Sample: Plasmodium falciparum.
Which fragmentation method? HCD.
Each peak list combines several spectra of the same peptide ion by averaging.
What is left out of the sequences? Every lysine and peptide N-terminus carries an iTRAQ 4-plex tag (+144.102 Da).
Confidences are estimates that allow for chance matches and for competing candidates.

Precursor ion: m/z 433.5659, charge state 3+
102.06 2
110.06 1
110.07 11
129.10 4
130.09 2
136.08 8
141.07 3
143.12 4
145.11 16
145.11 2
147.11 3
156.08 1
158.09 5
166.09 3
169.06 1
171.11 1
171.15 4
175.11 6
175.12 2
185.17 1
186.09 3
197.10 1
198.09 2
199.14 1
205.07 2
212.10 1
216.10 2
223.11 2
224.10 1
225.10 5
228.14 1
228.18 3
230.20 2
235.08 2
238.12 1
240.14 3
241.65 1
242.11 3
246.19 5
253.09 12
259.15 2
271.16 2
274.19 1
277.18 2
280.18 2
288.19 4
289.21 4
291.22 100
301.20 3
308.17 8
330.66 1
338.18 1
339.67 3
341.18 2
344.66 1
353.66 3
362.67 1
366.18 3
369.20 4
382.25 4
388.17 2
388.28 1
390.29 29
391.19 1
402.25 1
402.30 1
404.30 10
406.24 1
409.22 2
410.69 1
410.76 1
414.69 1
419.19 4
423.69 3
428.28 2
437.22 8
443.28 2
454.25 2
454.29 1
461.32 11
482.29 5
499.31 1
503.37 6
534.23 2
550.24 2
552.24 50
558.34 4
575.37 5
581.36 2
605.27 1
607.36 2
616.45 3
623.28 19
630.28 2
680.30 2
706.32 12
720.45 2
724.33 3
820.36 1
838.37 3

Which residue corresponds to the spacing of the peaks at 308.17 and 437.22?
A gap of 129.05 fits glutamate (E), residue mass 129.04.

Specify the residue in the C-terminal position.
Lysine (K).

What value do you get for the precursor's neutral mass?
1297.676 Da, i.e. (m/z − 1.00728) × 3.

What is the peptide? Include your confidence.
YEDATNAVK
Probability: 99%

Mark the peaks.
102.06 immonium E; 136.08 immonium Y; 143.12 int(AV-CO); 145.11 tag ion; 158.09 int(NA-CO); 171.11 int(AV); 186.09 int(NA); 198.09 int(TN-H2O); 216.10 int(TN); 274.19 y1-NH3; 280.18 a1; 291.22 y1; 308.17 b1; 390.29 y2; 409.22 a2; 437.22 b2; 461.32 y3; 534.23 b3-H2O; 552.24 b3; 558.34 y4-NH3; 575.37 y4; 605.27 b4-H2O; 623.28 b4; 706.32 b5-H2O; 724.33 b5; 820.36 b6-H2O; 838.37 b6

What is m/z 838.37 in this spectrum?
m/z 838.37 = b6; the first 6 residues (YEDATN), charge 1+.

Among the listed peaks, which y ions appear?
y1, y2, y3 and y4.

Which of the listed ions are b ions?
b1, b2, b3, b4, b5 and b6.